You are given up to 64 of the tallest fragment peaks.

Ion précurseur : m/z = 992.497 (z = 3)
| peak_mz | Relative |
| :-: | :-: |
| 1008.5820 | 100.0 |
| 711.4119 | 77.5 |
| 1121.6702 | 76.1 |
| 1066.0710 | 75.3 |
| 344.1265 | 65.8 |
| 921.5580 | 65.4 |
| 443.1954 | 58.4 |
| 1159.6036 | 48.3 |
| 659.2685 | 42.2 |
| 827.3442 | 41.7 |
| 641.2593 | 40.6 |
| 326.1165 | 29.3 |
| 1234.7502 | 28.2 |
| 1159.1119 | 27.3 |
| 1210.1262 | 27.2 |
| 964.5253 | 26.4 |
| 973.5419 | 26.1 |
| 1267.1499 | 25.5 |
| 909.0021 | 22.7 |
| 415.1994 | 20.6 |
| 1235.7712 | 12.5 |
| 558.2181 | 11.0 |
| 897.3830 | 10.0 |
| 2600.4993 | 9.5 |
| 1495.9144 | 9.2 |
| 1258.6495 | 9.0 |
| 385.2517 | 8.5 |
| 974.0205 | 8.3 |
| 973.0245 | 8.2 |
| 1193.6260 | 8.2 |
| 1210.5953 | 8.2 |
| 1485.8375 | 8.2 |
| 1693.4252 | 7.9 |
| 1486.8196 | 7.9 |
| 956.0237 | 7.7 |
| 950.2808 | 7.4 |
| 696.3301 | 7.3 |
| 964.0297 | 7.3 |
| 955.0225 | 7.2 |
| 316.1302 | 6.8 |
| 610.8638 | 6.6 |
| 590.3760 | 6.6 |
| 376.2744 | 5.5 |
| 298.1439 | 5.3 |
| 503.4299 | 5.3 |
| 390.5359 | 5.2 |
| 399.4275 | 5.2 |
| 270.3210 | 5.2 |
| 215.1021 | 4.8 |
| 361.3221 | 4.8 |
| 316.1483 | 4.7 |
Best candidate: C(+39.99)SIVDTWWQTETGGHIISPLPGATPIR
Match confidence: more likely than not
Runners-up: none in contention
Measured neutral mass: 2974.469 Da
Assignments: 1008.5820 -> y10+; 711.4119 -> y7+; 1121.6702 -> y11+; 1066.0710 -> y20++; 344.1265 -> b3+; 921.5580 -> y9+; 443.1954 -> b4+; 1159.6036 -> y21++ isotope; 659.2685 -> b6+; 827.3442 -> b7-H2O+; 641.2593 -> b6-H2O+; 326.1165 -> b3-H2O+; 1234.7502 -> y12+; 1159.1119 -> y21++; 964.5253 -> y19-NH3++; 1267.1499 -> y23++; 909.0021 -> y18++; 415.1994 -> a4+; 558.2181 -> b5+; 1258.6495 -> y23-NH3++; 385.2517 -> y3+; 973.0245 -> y19++; 1485.8375 -> y15+; 964.0297 -> y19-H2O++; 316.1302 -> a3+; 215.1021 -> internal-VD; 316.1483 -> internal-VDT

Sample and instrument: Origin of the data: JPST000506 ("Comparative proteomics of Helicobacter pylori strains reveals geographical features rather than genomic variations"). Experimental condition: organism: Helicobacter pylori. Peptides were generated by digestion with trypsin.